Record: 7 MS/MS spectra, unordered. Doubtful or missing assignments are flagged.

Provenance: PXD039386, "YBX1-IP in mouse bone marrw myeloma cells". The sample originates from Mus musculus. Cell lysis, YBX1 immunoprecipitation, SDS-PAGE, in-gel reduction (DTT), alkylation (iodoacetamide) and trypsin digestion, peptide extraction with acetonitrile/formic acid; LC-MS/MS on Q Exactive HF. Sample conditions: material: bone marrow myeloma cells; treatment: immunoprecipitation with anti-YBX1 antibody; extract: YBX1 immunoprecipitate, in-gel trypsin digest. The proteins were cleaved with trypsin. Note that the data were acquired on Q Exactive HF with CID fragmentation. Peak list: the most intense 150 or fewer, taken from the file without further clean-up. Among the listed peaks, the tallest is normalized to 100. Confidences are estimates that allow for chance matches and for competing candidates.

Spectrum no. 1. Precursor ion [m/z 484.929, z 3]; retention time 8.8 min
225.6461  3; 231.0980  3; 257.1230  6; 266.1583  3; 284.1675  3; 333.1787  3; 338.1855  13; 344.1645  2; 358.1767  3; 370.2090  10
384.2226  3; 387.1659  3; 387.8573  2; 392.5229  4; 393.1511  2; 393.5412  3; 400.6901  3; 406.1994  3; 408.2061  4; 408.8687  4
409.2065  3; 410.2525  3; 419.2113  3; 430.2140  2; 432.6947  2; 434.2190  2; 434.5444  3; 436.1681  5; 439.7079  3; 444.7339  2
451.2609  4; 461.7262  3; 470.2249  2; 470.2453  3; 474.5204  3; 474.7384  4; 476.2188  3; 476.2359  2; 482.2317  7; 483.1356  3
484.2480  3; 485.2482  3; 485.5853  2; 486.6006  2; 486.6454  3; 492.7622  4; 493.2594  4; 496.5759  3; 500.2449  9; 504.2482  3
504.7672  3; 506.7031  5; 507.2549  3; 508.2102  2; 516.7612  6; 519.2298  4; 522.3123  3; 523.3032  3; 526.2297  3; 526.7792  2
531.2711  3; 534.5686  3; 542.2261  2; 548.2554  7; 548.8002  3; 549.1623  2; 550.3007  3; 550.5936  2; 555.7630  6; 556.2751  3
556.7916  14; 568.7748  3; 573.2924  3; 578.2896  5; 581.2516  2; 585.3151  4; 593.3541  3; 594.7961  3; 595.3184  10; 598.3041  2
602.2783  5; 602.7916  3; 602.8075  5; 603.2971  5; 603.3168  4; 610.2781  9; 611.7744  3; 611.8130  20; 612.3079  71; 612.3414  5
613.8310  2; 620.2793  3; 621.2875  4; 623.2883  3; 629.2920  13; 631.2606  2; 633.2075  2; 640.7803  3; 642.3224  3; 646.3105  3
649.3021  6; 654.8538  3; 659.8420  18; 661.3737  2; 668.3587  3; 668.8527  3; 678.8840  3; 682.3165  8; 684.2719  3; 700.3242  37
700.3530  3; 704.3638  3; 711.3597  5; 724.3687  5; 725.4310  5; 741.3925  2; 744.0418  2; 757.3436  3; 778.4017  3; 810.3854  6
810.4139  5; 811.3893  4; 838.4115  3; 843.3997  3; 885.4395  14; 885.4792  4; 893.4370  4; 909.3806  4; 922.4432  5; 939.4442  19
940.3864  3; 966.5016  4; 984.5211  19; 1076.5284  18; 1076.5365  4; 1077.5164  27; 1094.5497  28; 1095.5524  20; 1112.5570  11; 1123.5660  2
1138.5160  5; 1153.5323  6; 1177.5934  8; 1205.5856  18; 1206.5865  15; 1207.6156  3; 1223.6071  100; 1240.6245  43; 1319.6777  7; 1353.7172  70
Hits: {"VLQQVK(+57.02)AESEHK": "moderate"}
Fragment matches: y10-NH3 = 1223.6071 | y10-NH3++ = 612.3079 | y11 = 1353.7172 | y10 = 1240.6245 | y6 = 700.3242 | y9-H2O = 1094.5497 | y9-H2O isotope = 1095.5524 | y10-H2O++ = 611.8130 | y8 = 984.5211 | y9++ = 556.7916 | y7 = 885.4395 | y5 = 629.2920 | y9 = 1112.5570 | internal-LQQ = 370.2090 | y4 = 500.2449 | y6-H2O = 682.3165 | y4-H2O = 482.2317 | internal-QQ = 257.1230 | y8-H2O = 966.5016 | b10++ = 585.3151 | y8++ = 492.7622 | b4-H2O = 451.2609 | y8++ isotope = 493.2594 | y2 = 284.1675 | y11-NH3++ = 668.8527 | y11-H2O++ = 668.3587 | y7-H2O++ = 434.2190

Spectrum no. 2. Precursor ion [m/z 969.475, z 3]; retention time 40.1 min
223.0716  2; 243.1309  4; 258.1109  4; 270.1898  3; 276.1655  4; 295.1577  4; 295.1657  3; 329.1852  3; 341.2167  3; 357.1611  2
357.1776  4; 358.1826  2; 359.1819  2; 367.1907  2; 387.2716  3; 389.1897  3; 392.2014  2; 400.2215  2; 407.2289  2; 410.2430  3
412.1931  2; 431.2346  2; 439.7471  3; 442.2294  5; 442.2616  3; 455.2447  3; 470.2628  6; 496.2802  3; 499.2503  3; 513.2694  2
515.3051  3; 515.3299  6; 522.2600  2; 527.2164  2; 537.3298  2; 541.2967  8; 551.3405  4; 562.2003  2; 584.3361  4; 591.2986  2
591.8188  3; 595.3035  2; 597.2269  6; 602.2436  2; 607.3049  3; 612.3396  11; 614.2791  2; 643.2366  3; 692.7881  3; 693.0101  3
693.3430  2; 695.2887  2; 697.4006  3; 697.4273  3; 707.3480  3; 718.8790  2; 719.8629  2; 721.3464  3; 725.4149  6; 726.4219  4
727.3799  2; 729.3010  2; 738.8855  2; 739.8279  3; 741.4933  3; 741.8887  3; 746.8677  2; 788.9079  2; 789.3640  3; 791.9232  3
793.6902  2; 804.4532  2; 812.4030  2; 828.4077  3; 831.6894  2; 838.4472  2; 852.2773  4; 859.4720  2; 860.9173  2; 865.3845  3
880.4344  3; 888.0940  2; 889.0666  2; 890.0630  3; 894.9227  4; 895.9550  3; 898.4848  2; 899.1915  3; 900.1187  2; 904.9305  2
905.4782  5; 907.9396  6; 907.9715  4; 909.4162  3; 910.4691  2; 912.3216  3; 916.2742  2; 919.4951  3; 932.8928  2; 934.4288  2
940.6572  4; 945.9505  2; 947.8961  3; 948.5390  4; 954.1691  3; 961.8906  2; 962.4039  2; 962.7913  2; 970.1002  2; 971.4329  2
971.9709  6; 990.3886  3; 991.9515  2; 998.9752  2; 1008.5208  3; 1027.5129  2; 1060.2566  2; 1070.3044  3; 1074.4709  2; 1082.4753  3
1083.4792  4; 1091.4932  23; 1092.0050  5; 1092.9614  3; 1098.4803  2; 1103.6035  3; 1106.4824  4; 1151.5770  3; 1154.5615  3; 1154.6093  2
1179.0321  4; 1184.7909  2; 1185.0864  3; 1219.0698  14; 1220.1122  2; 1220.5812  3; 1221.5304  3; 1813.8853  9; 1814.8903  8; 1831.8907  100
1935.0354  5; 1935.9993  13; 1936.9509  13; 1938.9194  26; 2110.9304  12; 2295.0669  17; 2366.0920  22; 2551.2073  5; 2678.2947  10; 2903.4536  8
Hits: {"VEQIAAIAQELNELDYYDSHNVN(+0.98)TR": "weak", "VEQIAAIAQELNELDYYDSHN(+0.98)VNTR": "very weak"}
Protein match: Alpha-actinin-4 (Actn4, P57780); Species: Mus musculus
Fragment matches for the leading candidate: y18++ = 1091.4932 | y20 = 2366.0920 | y19 = 2295.0669 | y21++ = 1219.0698 | y17 = 2110.9304 | b6 = 612.3396 | y23 = 2678.2947 | b5 = 541.2967 | b4 = 470.2628 | b7 = 725.4149 | internal-EQIA = 442.2294 | y2 = 276.1655 | b3 = 357.1776 | y9 = 1106.4824 | b7 isotope = 726.4219 | a3 = 329.1852 | y11++ = 692.7881 | y18-H2O++ = 1082.4753 | a7 = 697.4273 | y7 = 828.4077 | y16++ = 991.9515 | b3 isotope = 358.1826 | b6-NH3 = 595.3035

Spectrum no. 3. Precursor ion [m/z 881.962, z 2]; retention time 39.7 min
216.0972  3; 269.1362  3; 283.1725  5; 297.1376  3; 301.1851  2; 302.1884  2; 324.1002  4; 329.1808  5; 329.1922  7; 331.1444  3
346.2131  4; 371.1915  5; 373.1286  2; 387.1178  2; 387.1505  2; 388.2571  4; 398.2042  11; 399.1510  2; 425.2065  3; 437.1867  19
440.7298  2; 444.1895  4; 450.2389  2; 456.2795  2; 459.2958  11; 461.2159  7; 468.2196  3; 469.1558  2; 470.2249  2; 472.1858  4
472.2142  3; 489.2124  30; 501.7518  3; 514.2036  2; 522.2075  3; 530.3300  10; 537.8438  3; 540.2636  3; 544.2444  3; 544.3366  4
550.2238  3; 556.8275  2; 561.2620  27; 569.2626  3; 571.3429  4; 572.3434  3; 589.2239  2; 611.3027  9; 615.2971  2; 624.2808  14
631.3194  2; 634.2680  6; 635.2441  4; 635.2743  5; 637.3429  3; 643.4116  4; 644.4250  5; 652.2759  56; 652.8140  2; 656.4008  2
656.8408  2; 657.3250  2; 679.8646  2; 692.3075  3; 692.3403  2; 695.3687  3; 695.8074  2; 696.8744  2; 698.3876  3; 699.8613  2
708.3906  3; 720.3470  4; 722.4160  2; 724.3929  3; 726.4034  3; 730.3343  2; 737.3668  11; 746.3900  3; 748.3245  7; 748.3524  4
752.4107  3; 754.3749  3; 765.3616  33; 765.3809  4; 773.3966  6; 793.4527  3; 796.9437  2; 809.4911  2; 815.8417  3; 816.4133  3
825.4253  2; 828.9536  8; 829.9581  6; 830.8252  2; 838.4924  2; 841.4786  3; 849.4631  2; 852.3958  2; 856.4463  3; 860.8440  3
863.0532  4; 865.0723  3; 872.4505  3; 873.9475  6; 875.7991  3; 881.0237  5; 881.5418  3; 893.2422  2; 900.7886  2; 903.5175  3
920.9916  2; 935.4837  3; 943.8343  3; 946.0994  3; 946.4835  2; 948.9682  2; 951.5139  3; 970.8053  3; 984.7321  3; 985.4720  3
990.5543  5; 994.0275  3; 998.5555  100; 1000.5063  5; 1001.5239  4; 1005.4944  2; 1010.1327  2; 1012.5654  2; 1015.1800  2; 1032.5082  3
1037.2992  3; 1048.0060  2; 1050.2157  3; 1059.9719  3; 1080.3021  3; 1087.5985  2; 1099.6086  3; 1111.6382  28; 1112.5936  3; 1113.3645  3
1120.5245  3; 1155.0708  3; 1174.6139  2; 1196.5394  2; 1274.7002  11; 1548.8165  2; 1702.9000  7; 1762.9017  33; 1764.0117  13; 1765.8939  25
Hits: {"(+57.02)-TGLC(+57.02)YLPEELAALQK": "moderate"}
Fragment matches: y9 = 998.5555 | b5 = 652.2759 | precursor = 1762.9017 | b6 = 765.3616 | b4 = 489.2124 | y10 = 1111.6382 | internal-LC(+57.02)Y = 437.1867 | a5 = 624.2808 | y4 = 459.2958 | a6 = 737.3668 | y11 = 1274.7002 | y5 = 530.3300 | internal-PEELAA = 611.3027 | a4 = 461.2159 | b5-H2O = 634.2680 | b5-H2O isotope = 635.2743 | b3 = 329.1808 | internal-C(+57.02)Y = 324.1002 | y3 = 388.2571 | y6 = 643.4116 | internal-PEELA = 540.2636 | b2 = 216.0972 | internal-GLC(+57.02) = 331.1444 | a3 = 301.1851

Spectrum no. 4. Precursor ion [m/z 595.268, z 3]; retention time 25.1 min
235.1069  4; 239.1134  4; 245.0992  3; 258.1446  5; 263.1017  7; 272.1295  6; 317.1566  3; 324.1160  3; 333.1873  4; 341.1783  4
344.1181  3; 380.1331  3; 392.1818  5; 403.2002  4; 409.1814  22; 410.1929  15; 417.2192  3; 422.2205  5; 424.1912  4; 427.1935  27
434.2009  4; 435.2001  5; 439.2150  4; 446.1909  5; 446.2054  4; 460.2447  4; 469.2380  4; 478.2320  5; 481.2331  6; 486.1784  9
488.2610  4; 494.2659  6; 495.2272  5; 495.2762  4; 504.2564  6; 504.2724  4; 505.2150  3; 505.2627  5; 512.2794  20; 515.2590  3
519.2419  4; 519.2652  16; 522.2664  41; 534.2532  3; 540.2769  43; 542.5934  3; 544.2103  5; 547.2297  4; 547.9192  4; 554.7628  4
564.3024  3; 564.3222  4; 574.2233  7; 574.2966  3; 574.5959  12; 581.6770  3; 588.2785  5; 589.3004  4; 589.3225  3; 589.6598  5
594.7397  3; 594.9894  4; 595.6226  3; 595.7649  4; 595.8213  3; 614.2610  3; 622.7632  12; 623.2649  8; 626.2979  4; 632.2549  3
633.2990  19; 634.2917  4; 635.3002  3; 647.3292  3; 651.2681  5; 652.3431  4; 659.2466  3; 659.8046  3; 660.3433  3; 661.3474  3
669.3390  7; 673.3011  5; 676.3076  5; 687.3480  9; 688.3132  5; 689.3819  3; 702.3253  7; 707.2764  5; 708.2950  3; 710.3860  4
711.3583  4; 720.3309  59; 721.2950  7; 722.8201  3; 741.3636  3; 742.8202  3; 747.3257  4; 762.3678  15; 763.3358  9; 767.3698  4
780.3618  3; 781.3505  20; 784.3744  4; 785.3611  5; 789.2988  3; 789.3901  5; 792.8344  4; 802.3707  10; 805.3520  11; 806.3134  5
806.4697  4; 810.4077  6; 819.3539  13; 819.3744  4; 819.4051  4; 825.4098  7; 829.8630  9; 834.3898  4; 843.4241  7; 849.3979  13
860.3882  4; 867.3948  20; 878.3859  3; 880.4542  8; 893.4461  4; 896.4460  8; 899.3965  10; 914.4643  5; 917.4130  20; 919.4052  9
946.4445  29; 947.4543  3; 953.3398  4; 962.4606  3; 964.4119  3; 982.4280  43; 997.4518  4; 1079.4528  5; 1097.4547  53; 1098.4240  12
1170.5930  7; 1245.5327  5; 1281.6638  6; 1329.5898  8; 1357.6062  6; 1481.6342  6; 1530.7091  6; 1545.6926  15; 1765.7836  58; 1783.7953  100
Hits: {"HTTSIFDDFSH(+57.02)YEK": "strong"}
PTMs: carbamidomethylation on H11
Fragment matches: precursor = 1783.7953 | y5 = 720.3309 | y8 = 1097.4547 | y7 = 982.4280 | b5 = 540.2769 | b5-H2O = 522.2664 | b4 = 427.1935 | b4-H2O = 409.1814 | a5 = 512.2794 | y6 = 867.3948 | b8 = 917.4130 | y4 = 633.2990 | y12 = 1545.6926 | y6-H2O = 849.3979 | b13++ = 819.3539 | y9++ = 622.7632 | b8-H2O = 899.3965 | b7 = 802.3707 | b6 = 687.3480 | y9++ isotope = 623.2649 | internal-SH(+57.02)YE = 574.2233 | internal-FD = 263.1017 | b6-H2O = 669.3390 | y5-H2O = 702.3253 | y10 = 1357.6062 | y8-H2O = 1079.4528 | b11++ = 673.3011 | y2-H2O = 258.1446 | y6++ = 434.2009 | b2 = 239.1134 | y3 = 439.2150 | b7-H2O = 784.3744 | internal-FS = 235.1069 | y7-H2O = 964.4119 | y11++ = 722.8201 | y4++ = 317.1566

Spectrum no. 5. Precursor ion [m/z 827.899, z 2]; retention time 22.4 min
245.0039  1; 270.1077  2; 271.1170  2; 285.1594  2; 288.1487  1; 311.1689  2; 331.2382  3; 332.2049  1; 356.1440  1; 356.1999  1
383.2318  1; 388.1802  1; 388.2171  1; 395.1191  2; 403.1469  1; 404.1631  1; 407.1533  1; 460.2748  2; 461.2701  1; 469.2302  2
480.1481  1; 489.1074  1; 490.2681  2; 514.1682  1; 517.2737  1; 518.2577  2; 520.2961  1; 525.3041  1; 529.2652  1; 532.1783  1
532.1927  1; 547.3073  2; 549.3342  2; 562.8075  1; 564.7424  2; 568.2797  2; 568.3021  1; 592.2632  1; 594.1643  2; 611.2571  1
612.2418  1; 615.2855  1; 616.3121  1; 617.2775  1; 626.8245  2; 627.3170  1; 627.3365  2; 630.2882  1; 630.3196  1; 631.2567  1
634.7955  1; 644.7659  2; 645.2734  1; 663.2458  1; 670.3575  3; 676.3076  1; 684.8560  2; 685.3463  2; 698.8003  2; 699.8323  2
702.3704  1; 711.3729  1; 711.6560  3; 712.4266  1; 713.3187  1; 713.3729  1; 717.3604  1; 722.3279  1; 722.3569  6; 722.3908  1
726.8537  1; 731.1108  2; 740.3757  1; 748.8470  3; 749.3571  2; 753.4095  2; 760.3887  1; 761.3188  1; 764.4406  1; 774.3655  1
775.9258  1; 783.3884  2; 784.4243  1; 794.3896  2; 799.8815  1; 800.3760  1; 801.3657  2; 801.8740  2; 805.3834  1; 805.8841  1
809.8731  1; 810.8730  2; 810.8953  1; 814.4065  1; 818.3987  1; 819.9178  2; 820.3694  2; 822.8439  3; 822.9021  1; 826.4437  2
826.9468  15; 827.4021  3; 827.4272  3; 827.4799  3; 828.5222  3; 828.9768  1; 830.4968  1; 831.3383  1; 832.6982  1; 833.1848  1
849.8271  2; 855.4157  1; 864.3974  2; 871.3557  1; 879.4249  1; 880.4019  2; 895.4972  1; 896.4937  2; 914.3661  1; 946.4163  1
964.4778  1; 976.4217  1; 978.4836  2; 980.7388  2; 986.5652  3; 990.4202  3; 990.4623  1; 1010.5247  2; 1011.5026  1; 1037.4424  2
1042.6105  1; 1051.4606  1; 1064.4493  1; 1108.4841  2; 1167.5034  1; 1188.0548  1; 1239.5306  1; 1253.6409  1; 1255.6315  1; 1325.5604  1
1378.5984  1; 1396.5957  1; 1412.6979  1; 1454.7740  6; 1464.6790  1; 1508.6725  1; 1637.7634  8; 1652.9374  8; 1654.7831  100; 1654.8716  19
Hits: {"GTEDELDK(+57.02)YSEALK": "very weak", "GTEDELD(+57.02)KYSEALK": "very weak"}
Fragment matches for the leading candidate: precursor = 1654.7831 | y3 = 331.2382 | y12++ = 748.8470 | b9 = 1108.4841 | y5 = 547.3073 | b3-H2O = 270.1077 | y10++ = 626.8245 | y8 = 1010.5247 | y4 = 460.2748 | b5-H2O = 514.1682 | b5 = 532.1927 | b4 = 403.1469 | y7 = 895.4972 | b13 = 1508.6725

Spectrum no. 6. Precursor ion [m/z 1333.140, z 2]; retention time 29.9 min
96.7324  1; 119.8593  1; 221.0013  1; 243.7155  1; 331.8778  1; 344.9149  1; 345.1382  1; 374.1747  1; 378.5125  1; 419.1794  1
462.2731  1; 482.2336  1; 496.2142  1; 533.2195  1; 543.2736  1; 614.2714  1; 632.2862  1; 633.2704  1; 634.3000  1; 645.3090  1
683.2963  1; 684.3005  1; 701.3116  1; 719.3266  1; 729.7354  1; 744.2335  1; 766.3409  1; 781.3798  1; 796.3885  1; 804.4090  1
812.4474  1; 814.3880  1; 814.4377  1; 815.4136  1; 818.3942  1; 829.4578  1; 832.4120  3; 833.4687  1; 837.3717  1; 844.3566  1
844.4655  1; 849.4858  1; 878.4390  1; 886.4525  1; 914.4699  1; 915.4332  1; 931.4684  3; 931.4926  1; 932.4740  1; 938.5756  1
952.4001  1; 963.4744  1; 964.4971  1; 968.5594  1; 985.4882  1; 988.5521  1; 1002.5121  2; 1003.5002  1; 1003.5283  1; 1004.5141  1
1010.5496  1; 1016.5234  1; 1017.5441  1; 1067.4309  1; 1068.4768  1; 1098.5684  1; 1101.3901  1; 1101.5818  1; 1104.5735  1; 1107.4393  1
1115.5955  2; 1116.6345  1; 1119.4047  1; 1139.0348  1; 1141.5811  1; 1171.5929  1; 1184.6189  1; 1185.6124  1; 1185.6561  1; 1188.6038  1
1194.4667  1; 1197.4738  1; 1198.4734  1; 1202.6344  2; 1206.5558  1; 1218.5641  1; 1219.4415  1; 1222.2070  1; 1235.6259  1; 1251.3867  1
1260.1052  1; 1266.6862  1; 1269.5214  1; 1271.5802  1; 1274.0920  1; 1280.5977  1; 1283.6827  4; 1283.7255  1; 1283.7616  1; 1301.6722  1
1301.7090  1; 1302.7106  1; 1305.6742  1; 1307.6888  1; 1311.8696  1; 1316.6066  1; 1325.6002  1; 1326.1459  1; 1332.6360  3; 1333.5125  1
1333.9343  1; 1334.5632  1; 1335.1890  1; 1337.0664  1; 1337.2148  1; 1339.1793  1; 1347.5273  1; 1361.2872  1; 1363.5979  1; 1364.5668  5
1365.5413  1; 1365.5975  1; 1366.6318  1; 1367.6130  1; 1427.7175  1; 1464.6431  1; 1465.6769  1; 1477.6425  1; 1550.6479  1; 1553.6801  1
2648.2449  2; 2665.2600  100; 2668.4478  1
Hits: {"VSTTENSLVALSVPAEDDTC(+57.02)N(+0.98)SQVK": "moderate", "VSTTENSLVALSVPAEDDTC(+57.02)NSQ(+0.98)VK": "very weak", "VSTTENSLVALSVPAEDDTC(+57.02)NSQVK isolated at M+1": "very weak"}
Fragment matches for the leading candidate: precursor = 2665.2600 | y12 = 1364.5668 | b13-H2O = 1283.6827 | b9 = 931.4684 | b8 = 832.4120 | b11 = 1115.5955 | b10 = 1002.5121 | b12 = 1202.6344 | b7 = 719.3266 | b9 isotope = 932.4740 | b8-H2O = 814.3880 | b6 = 632.2862 | b13 = 1301.7090 | b12-NH3 = 1185.6124 | b13 isotope = 1302.7106 | b10-NH3 = 985.4882 | y21++ = 1139.0348 | b6-H2O = 614.2714 | b7-H2O = 701.3116 | b11-NH3 = 1098.5684 | y7 = 837.3717 | b12-H2O = 1184.6189 | a8 = 804.4090 | y8 = 952.4001 | y14 = 1550.6479 | y9 = 1067.4309 | y12-NH3 = 1347.5273

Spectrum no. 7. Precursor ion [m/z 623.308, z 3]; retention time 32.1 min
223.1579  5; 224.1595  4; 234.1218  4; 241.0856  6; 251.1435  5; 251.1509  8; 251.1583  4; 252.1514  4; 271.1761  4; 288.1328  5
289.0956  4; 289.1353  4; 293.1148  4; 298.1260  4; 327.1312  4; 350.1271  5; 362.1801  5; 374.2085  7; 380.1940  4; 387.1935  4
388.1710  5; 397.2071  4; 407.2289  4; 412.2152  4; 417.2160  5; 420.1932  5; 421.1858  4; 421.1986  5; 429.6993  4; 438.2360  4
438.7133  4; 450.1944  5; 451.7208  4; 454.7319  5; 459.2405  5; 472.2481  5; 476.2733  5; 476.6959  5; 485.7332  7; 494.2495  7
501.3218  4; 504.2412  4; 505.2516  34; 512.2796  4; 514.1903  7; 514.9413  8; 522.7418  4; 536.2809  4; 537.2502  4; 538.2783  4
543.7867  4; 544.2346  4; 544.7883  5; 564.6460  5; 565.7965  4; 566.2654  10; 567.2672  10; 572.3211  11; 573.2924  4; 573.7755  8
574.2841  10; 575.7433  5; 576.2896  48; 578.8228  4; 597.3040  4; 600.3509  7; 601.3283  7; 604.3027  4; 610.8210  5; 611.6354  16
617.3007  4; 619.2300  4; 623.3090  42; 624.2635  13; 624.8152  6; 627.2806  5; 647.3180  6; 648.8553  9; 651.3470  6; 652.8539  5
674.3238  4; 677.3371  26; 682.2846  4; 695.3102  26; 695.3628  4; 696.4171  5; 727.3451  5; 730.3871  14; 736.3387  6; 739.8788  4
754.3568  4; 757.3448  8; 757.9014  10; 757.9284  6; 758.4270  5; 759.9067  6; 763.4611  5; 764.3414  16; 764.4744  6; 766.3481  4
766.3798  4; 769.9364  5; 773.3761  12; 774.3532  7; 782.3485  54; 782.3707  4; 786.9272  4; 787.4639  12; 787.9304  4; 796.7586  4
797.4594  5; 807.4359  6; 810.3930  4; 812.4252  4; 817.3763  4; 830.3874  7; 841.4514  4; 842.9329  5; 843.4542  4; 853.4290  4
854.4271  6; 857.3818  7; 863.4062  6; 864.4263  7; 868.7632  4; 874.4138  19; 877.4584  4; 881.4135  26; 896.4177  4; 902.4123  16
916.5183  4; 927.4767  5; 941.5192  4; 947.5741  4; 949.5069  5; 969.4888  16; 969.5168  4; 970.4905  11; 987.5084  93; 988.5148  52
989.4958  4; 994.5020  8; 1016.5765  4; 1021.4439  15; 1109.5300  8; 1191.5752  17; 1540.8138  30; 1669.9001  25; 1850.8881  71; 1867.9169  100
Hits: {"HIEWESVLT(-18.01)NTAGC(+57.02)LR": "strong"}
PTMs: dehydration on T9 and carbamidomethylation on C14
Fragment matches: y9 = 987.5084 | b6 = 782.3485 | y9 isotope = 988.5148 | y5 = 576.2896 | precursor+++ = 623.3090 | y4 = 505.2516 | y6 = 677.3371 | b5 = 695.3102 | b7 = 881.4135 | y8 = 874.4138 | b10 = 1191.5752 | b6-H2O = 764.3414 | y9-H2O = 969.4888 | y7-H2O = 773.3761 | y9-H2O isotope = 970.4905 | b4 = 566.2654 | b8 = 994.5020 | b2 = 251.1509 | y9++ = 494.2495 | y8-NH3 = 857.3818 | y9-NH3++ = 485.7332 | y7-NH3 = 774.3532 | y13-NH3++ = 736.3387 | b7-H2O = 863.4062 | b3-H2O = 362.1801 | a2 = 223.1579 | y7-H2O++ = 387.1935 | internal-LT(-18.01)NT = 412.2152 | y2-NH3 = 271.1761 | precursor-H2O+++ = 617.3007 | internal-AGC(+57.02) = 289.0956 | y10++ = 543.7867 | a4 = 538.2783 | b3 = 380.1940